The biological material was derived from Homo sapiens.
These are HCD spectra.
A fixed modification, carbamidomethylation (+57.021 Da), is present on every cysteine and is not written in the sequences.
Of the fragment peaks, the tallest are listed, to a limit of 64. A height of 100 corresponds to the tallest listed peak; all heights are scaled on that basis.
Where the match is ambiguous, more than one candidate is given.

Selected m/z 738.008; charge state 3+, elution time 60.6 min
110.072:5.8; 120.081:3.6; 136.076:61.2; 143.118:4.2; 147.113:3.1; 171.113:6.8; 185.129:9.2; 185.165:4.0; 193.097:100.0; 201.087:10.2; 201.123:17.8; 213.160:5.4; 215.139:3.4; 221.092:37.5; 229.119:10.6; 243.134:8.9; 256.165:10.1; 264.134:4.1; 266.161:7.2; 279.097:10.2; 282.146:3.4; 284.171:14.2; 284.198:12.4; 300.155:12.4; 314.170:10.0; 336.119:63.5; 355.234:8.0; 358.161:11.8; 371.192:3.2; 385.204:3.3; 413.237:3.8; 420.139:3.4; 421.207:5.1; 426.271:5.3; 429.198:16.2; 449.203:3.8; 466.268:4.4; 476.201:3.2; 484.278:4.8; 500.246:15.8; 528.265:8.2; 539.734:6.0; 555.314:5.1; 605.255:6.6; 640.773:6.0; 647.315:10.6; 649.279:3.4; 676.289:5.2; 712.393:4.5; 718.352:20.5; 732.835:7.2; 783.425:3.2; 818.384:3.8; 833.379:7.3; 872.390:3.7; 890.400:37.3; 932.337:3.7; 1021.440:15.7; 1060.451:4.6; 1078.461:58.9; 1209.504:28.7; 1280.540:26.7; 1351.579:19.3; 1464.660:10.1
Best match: GYDLEAVLAAMGMGDAFSEHK
Confidence in the match: near certain, 99%
Lower-ranked matches: -
Mods: none; Explained intensity: 93%; Bonds covered: 17 of 20; Taxon: Homo sapiens
Peak assignments: {"110.07": "immonium H", "120.08": "immonium F", "136.08": "immonium Y", "143.12": "int. AV-CO", "147.11": "y1", "171.11": "int. AV", "185.13": "int. LA", "185.17": "int. VL-CO", "193.10": "a2", "201.09": "int. EA", "201.12": "int. DL-CO", "213.16": "int. VL", "215.14": "int. LE-CO", "221.09": "b2", "229.12": "int. DL", "243.13": "int. LE", "256.17": "int. LAA", "266.16": "y2-H2O", "279.10": "int. YD", "282.15": "int. EAV-H2O", "284.17": "y2", "284.20": "int. AVL", "300.16": "int. EAV", "314.17": "int. LEA", "336.12": "b3", "355.23": "int. AVLA", "358.16": "int. DLE", "413.24": "int. LEAV", "421.21": "a4", "429.20": "int. DLEA", "449.20": "b4", "500.25": "y4", "539.73": "y10^2+", "605.26": "y11^2+", "640.77": "y12^2+", "647.32": "y5", "649.28": "b6", "676.29": "y13^2+", "718.35": "y6", "732.84": "y14^2+", "833.38": "y7", "872.39": "y8-H2O", "890.40": "y8", "1021.44": "y9", "1060.45": "y10-H2O", "1078.46": "y10", "1209.50": "y11", "1280.54": "y12", "1351.58": "y13", "1464.66": "y14"}